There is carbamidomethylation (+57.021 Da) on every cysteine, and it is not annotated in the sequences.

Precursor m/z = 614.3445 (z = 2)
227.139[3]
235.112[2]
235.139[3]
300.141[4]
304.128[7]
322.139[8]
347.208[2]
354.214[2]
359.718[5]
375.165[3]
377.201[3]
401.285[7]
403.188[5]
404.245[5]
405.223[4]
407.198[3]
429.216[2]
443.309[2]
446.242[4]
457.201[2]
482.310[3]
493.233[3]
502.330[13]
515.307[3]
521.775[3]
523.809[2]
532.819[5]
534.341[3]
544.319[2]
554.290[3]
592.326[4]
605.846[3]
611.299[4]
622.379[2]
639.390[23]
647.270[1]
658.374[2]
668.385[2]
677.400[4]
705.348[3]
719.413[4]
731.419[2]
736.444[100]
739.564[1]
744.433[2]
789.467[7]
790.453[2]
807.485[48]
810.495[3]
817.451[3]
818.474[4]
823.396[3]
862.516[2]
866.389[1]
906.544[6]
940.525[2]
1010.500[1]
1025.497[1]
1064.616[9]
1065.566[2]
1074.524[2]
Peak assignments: {"b3-H2O": 304.13, "b3": 322.14, "y6-H2O++": 359.72, "y3": 401.29, "y7++": 404.25, "internal-VAPH": 405.22, "y4": 502.33, "y10-H2O++": 523.81, "y10++": 532.82, "y5": 639.39, "y6-NH3": 719.41, "y6": 736.44, "y7-H2O": 789.47, "y7-NH3": 790.45, "y7": 807.49, "y8": 906.54, "y10": 1064.62}
Best hit: YGTVAPHTLIR
Assignment confidence: 99%
PTMs: none
Calculated mass: 1226.6772 Da
Error: -2.2 ppm
Bonds covered: 7 of 10
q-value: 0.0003
Taxon: Mus musculus
Precursor neutral mass: 1226.674 Da
Order not shown by the fragments: G2-T3, L9-R11

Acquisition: The sample material stems from Mus musculus. Sample conditions: material: sperm from caudal epididymis; time: 8 weeks old; multiplexed genotypes: Tmem232 knockout and wild type. The digest was prepared with trypsin. Spectra from timsTOF Pro. Processing: isotope clusters collapsed and converted to charge 1; other peaks left as measured.